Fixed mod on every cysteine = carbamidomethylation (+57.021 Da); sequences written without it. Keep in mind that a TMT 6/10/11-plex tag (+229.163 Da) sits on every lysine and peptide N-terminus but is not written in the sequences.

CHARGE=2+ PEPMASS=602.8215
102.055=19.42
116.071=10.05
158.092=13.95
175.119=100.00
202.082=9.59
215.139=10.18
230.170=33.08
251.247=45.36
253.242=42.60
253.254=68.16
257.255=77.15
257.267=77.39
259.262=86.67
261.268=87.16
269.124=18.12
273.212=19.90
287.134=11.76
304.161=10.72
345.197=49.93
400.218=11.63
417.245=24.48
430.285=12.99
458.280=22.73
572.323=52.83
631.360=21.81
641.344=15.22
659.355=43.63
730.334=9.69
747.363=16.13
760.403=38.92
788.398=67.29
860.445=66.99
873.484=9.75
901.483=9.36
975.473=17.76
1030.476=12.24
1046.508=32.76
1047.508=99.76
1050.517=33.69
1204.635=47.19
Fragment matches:
175.12 y1+
304.16 y2+
417.25 y3+
747.36 y6+
860.45 y7+
345.20 b1+
458.28 b2+
572.32 b3+
659.36 b4+
788.40 b5+
901.48 b6+
158.09 y1-NH3+
287.13 y2-NH3+
400.22 y3-NH3+
730.33 y6-NH3+
641.34 b4-H2O+
430.29 a2+
631.36 a4+
760.40 a5+
873.48 a6+
1204.64 p+
102.06 Imm-E
230.17 cleaved tag
Interpretation: DLNSELER 99%
Mods: only the fixed ones
Chemical formula: C47[13C]4H86N13[15N]O19
Theoretical neutral mass: 1203.6298 Da
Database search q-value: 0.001
From protein: Leucine-rich repeat-containing protein 59 (MGAL_10B014309, A0A8B6ELV7)
Location: 145-152
Taxon: Mytilus galloprovincialis
Precursor neutral mass: 1203.628 Da
Stretches of unproven order: none

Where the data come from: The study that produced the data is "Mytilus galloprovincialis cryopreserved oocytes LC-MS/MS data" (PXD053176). The analysed material came from Mytilus galloprovincialis. Sample details: material: oocytes; multiplexed conditions: seawater control, DMSO 1.5 M, ethylene glycol 1.5 M, each cryoprotectant with flash freezing or monitored slow freezing; fraction: 1. Cleavage enzyme: trypsin. MS instrument: LTQ Orbitrap Elite.